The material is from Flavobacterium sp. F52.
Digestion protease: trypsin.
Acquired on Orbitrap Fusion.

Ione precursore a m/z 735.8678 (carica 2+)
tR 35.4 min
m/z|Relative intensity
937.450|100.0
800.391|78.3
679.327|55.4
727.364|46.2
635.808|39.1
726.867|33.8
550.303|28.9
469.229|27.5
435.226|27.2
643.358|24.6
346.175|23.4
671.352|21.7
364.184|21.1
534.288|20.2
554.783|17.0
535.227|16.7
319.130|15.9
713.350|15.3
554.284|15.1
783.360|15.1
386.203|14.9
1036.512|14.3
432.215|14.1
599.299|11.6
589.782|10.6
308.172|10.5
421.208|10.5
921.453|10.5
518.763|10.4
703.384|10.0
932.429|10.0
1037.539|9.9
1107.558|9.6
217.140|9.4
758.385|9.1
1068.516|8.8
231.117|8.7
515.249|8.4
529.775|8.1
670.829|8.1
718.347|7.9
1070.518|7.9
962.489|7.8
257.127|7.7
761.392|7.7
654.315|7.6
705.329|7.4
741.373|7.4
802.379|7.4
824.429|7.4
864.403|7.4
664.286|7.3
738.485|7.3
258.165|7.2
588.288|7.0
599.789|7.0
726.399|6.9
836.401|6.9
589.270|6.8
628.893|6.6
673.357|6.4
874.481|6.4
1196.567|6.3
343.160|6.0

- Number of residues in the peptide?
  12 residues.

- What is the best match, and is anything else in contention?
  1) LSYAVHSYFQQK - 99%

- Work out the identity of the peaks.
    550.30 y4+
  713.35 y5+
  800.39 y6+
  937.45 y7+
  469.23 y7++
  1036.51 y8+
  518.76 y8++
  1107.56 y9+
  554.28 y9++
  635.81 y10++
  679.33 y11++
  364.18 b3+
  435.23 b4+
  534.29 b5+
  671.35 b6+
  758.39 b7+
  921.45 b8+
  1068.52 b9+
  1196.57 b10+
  386.20 y3-NH3+
  783.36 y6-NH3+
  670.83 y11-NH3++
  346.18 b3-H2O+
  589.78 b10-H2O++
  654.32 b11-NH3++
  643.36 a6+
  726.87 precursor-H2O++
  727.36 precursor-NH3++
  308.17 AVH internal
  421.21 SYAV internal
  535.23 HSYF internal
  554.78 y9++ M+1